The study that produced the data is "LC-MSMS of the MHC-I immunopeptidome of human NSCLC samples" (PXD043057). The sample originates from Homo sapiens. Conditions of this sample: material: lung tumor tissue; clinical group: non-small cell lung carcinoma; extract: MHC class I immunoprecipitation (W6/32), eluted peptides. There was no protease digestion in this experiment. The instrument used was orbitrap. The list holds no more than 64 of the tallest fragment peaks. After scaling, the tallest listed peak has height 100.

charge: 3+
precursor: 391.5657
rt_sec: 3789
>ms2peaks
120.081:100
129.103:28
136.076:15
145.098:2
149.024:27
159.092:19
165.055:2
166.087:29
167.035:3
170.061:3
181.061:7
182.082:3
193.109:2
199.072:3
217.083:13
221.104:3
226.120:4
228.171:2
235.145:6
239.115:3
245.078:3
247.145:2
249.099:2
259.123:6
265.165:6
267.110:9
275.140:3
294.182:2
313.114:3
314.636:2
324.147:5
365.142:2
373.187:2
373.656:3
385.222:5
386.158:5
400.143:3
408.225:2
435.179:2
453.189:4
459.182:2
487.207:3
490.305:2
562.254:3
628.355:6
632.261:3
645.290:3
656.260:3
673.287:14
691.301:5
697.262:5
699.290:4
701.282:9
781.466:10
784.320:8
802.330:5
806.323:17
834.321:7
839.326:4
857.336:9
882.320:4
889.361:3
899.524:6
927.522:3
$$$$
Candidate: KYVKVFNKF (90%)
Mods: none
Elemental formula: C59H89N13O12
Calculated monoisotopic mass: 1171.6754 Da
Precursor error: -0.1 ppm
Bonds covered: 3 of 8
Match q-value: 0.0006
Protein match: Zinc finger protein 675 (ZNF675, Q8TD23)
Precursor neutral mass: 1171.675 Da
Peak assignments: 120.081 (immonium F); 166.087 (y_1); 136.076 (immonium Y); 275.140 (b_2-NH3); 408.225 (y_3); 490.305 (YVKV internal); 294.182 (y_2)